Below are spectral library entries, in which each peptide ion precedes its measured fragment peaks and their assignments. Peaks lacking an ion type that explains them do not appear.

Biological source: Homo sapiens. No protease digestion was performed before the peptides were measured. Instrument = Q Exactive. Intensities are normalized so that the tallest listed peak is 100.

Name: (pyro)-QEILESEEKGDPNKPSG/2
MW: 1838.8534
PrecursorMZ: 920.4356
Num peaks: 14
260.1248 25 y3
340.1980 7 PNK internal
354.1670 10 b3
388.2172 4 y4
439.2556 5 a4
467.2509 7 b4
596.2975 3 b5
599.3153 22 y6
771.3511 4 y8
1028.4944 3 y10
1241.5630 21 b11
1244.5610 9 y12
1580.7601 10 b14
1839.8607 100 precursor
Confidence in the match: almost certain